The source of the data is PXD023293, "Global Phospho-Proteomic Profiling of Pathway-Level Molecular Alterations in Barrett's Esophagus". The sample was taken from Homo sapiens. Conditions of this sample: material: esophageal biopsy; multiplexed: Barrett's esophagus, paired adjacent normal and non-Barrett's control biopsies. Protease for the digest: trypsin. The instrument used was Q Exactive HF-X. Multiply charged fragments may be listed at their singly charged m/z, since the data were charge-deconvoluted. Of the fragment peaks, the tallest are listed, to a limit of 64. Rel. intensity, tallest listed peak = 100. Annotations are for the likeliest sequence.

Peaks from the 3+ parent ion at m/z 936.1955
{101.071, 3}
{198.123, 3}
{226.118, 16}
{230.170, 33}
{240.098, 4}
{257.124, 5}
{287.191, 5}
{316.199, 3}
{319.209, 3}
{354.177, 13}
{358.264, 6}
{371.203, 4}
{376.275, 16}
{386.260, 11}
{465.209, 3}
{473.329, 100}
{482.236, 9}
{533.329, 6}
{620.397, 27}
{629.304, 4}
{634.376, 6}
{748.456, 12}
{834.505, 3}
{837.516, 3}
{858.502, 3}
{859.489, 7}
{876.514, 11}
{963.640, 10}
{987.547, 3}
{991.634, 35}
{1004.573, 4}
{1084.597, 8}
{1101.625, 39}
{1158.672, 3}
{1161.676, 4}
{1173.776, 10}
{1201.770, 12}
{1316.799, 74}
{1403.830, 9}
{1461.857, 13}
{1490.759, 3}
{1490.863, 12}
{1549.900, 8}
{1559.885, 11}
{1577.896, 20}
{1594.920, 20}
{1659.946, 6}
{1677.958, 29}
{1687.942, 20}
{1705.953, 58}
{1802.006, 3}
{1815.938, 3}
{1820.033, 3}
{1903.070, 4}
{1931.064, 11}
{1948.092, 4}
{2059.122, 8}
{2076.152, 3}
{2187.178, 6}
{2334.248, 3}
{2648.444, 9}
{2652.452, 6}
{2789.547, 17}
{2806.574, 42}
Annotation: immonium Q (101.071) | int QP-CO (198.123) | int QP (226.118) | intact tag (230.170) | int QQ (257.124) | b1 (287.191) | int QPQ (354.177) | a2 (358.264) | y1 (376.275) | b2 (386.260) | y2 (473.329) | int QPQQ (482.236) | b3 (533.329) | y3 (620.397) | int PQQQF (629.304) | b4 (634.376) | y4 (748.456) | y5-NH3 (859.489) | y5 (876.514) | a5 (963.640) | y6-NH3 (987.547) | b5 (991.634) | y6 (1004.573) | y7-NH3 (1084.597) | y7 (1101.625) | a7 (1173.776) | b7 (1201.770) | b8 (1316.799) | b9 (1403.830) | b10 (1490.863) | a11 (1549.900) | b11-H2O (1559.885) | b11 (1577.896) | a12 (1677.958) | b12-H2O (1687.942) | b12 (1705.953) | y14 (1815.938) | a14 (1903.070) | b14 (1931.064) | b15 (2059.122) | b16 (2187.178) | b17 (2334.248) | precursor (2806.574)
Hits:
* [TMT6plex]-GVFTK[TMT6plex]PIDSSSQPQQQFPK[TMT6plex] (confidence 99%)
Mods: a TMT 6/10/11-plex tag on the N-terminus, a TMT 6/10/11-plex tag on K5 and a TMT 6/10/11-plex tag on K19; Chemical formula: C119[13C]12H207N28[15N]3O36; Calculated mass: 2805.5634 Da; Precursor error: +0.5 ppm; Explained intensity: 86%; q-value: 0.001; Protein match: Zinc finger protein 185 (ZNF185, O15231); Residues: 89-107; Organism: Homo sapiens; Precursor neutral mass: 2805.565 Da